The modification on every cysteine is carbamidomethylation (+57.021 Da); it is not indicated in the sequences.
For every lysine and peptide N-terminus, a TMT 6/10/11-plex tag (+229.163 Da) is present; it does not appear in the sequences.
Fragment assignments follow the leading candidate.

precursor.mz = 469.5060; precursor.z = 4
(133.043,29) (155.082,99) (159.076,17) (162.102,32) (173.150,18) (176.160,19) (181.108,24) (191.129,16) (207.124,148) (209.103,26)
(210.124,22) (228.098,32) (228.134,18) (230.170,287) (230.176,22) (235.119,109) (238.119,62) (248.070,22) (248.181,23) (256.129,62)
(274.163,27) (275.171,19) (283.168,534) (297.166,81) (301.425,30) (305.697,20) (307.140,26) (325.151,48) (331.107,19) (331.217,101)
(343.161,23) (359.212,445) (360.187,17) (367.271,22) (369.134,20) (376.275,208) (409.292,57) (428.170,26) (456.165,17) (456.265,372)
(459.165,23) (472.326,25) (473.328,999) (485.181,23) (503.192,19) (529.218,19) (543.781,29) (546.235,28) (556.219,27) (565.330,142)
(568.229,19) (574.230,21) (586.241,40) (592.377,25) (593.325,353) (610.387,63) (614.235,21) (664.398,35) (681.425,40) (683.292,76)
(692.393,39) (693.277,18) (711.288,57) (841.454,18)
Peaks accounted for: 376.275 -> y1 | 473.328 -> y2 | 610.387 -> y3 | 305.697 -> y3^2+ | 681.425 -> y4 | 841.454 -> y5 | 543.781 -> y8^2+ | 359.212 -> b1 | 456.265 -> b2 | 593.325 -> b3 | 297.166 -> b3^2+ | 692.393 -> b4 | 592.377 -> y3-H2O | 664.398 -> y4-NH3 | 331.217 -> a1 | 565.330 -> a3 | 155.082 -> internal-PG | 159.076 -> internal-GT | 181.108 -> internal-AH-CO | 207.124 -> internal-PH-CO | 209.103 -> internal-AH | 235.119 -> internal-PH | 238.119 -> internal-PGT-H2O | 248.070 -> internal-SC | 256.129 -> internal-PGT | 343.161 -> internal-PGTS | 369.134 -> internal-CAH | 456.165 -> internal-SCAH | 503.192 -> internal-PGTSC | 574.230 -> internal-PGTSCA | 133.043 -> imm. C(cam) | 230.170 -> tag ion
Possible sequences:
* EPHVPGTSCAHPK (secure)
Modified residues: only the fixed ones | Formula: C76[13C]8H133N21[15N]2O23S | Calculated monoisotopic mass: 1873.9874 Da | Precursor mass error: +4.0 ppm | Share of listed intensity explained: 74% | Bond coverage: 10 of 12 | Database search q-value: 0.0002 | Source protein: Shiftless antiviral inhibitor of ribosomal frameshifting protein homolog (Shfl, Q8CAK3) | Location: 215-227 | Observed mass: 1873.995 Da | Residues whose order the peaks leave open: G6-S8

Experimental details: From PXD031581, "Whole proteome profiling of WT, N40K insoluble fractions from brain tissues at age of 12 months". Species: Mus musculus. Conditions of this sample: run type: fraction series; material: hippocampus; time: 12 months of age; extract: RIPA-insoluble fraction (8 M urea, 2% SDS); tmt mix: wild type and N40K transgenic; fraction: 36. Protease used: trypsin. Setup: Q Exactive HF, HCD.